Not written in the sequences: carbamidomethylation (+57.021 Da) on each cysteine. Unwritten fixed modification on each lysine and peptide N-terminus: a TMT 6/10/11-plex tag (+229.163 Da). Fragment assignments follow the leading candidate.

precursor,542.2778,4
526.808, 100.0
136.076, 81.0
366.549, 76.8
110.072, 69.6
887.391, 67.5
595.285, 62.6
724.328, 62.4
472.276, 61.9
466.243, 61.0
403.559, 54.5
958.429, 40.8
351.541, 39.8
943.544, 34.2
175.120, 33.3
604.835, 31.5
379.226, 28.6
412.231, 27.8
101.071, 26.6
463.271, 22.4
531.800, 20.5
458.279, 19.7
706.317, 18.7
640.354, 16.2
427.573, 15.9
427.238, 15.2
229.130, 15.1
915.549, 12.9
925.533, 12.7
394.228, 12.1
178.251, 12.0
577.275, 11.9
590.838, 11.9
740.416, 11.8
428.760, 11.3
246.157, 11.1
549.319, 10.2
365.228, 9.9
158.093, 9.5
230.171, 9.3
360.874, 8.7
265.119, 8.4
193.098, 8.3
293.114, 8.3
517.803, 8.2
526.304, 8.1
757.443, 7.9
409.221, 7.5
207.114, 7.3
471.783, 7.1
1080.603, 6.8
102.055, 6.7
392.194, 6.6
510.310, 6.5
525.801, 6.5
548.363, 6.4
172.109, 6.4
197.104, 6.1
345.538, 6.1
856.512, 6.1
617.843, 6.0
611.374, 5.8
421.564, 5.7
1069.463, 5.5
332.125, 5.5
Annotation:
imm(Y) 136.08
imm(H) 110.07
y7 887.39
y5 595.29
y6 724.33
b6(2+) 472.28
y4 466.24
b8(3+) 403.56
y8 958.43
b6 943.54
y1 175.12
b8(2+) 604.84
b4(2+) 379.23
imm(Q) 101.07
b6-H2O(2+) 463.27
b7-H2O(2+) 531.80
y6-H2O 706.32
b9(2+) 640.35
b9(3+) iso1 427.57
b9(3+) 427.24
y2-NH3 229.13
a6 915.55
b6-H2O 925.53
y5-H2O 577.28
b4-NH3 740.42
b5(2+) 428.76
y2 246.16
y1-NH3 158.09
cleaved tag 230.17
b7(3+) 360.87
int YE-CO 265.12
int YE 293.11
b4 757.44
y3 409.22
b7 1080.60
imm(E) 102.06
y3-NH3 392.19
b5 856.51
b3-NH3 611.37
y9-NH3 1069.46
Proposed sequence: LREEVSHQAYEEGYAR, probability 0.99
Modified residues: only the fixed ones
Calculated mass: 2165.0704 Da
Mass error: +5.4 ppm
Organism: Desulfitobacterium hafniense
Observed mass: 2165.082 Da
Order not shown by the fragments: L1-E4

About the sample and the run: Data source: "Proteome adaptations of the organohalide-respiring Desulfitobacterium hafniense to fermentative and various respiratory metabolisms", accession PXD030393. In terms of species, the sample is from Desulfitobacterium hafniense DCB-2. The sample: strain: DCB-2; material: cells; extract: OFF-Gel peptide fraction; fraction: 03. Protease used: trypsin. The spectra come from Orbitrap Fusion Lumos, and fragmentation was by HCD.